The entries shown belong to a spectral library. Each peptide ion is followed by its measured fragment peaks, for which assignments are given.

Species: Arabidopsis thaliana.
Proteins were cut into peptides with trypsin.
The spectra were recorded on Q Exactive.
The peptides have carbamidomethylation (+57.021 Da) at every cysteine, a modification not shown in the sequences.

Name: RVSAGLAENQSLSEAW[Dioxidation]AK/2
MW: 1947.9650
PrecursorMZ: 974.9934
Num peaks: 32
507.264 3 y(4)+
548.280 3 b(11)-H2O++
557.293 4 b(11)++
584.359 5 b(6)+
604.825 3 b(12)-H2O++
655.394 4 b(7)+
723.330 1 y(6)+
784.438 8 b(8)+
805.372 1
866.920 2
878.440 1
898.472 4 b(9)+
942.969 3
955.263 1
957.988 2
965.988 43 parent-H2O++
998.547 1 a(10)+
1026.539 6 b(10)+
1072.578 2
1095.567 2 b(11)-H2O+
1113.571 6 b(11)+
1198.660 7 a(12)+
1226.657 14 b(12)+
1295.656 4
1313.688 6 b(13)+
1414.728 5 a(14)+
1442.731 34 b(14)+
1485.788 9
1513.769 35 b(15)+
1556.795 7
1713.825 13 b(16)-H2O+
1731.836 100 b(16)+
Posterior probability: 0.90

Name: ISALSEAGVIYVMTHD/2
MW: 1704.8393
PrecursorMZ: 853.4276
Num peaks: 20
298.136 6
372.146 14 y(3)+
457.206 7
470.221 6
503.190 21 y(4)+
559.270 6
607.308 35
648.964 5
697.349 8
706.382 6
720.369 6
754.451 52
765.335 24 y(6)+
819.462 8
878.403 28 y(7)+
932.543 10
1034.504 48 y(9)+
1105.538 33 y(10)+
1234.596 31 y(11)+
1321.612 100 y(12)+
Posterior probability: 0.99